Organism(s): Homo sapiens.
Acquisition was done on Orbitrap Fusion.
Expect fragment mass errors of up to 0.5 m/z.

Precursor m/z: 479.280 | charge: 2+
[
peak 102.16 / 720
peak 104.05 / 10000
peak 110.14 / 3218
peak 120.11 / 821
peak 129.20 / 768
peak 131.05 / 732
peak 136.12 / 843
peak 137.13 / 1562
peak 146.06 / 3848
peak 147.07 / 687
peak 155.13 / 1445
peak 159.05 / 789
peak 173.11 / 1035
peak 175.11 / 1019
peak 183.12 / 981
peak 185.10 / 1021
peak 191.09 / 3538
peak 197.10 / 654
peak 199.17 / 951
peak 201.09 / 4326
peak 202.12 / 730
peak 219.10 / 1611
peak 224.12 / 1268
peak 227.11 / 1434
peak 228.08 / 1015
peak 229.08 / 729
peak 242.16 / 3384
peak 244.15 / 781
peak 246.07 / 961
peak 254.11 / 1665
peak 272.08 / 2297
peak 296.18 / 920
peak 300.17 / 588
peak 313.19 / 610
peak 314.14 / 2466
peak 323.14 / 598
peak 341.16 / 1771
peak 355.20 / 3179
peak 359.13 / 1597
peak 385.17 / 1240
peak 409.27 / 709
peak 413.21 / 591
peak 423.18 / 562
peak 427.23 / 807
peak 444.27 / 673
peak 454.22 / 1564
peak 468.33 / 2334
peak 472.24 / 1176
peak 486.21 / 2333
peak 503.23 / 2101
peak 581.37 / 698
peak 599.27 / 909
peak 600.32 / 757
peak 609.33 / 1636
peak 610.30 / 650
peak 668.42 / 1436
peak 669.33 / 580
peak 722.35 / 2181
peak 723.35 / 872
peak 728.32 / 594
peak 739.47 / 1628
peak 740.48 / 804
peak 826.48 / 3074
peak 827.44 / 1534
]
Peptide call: MSASILLSK(+8.01) (prob. 99%)
Monoisotopic mass: 956.5456 Da
Bond coverage: 8 of 8
Taxon: Homo sapiens
Precursor neutral mass: 956.545 Da
Stretches of unproven order: none
Annotation: y1-18 (137.13) | y1 (155.13) | a2 (191.09) | b2-18 (201.09) | b2 (219.10) | y2-18 (224.12) | y2 (242.16) | b3-18 (272.08) | y3 (355.20) | b4-18 (359.13) | y4 (468.33) | b5-18 (472.24) | y5 (581.37) | y6 (668.42) | y6 isotope (669.33) | y7 (739.47) | y7 isotope (740.48) | y8 (826.48) | y8 isotope (827.44)